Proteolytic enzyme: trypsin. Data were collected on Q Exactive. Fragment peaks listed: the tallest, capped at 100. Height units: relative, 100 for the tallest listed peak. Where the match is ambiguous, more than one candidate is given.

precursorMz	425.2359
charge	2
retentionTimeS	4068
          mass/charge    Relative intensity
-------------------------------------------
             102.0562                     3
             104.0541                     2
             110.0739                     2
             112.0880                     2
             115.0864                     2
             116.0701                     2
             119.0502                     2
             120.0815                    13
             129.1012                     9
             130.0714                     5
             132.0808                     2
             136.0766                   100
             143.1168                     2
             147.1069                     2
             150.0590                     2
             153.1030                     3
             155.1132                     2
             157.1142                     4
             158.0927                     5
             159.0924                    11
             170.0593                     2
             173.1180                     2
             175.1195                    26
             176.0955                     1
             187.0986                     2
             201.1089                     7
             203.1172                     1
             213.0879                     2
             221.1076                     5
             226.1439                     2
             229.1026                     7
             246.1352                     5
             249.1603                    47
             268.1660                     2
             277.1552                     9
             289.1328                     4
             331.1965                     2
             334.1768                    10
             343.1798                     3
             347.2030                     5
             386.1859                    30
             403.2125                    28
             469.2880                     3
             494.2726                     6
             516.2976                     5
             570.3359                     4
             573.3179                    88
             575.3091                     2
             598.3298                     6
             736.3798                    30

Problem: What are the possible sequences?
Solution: LYGLPMR (confidence 98%)

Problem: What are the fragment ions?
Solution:
175.1195	y(1)+
403.2125	y(3)+
516.2976	y(4)+
573.3179	y(5)+
736.3798	y(6)+
277.1552	b(2)+
334.1768	b(3)+
158.0927	y(1)-NH3+
289.1328	y(2)-NH3+
386.1859	y(3)-NH3+
249.1603	a(2)+
229.1026	int. PM
268.1660	int. GLP
104.0541	immonium M
112.0880	immonium R-NH3
136.0766	immonium Y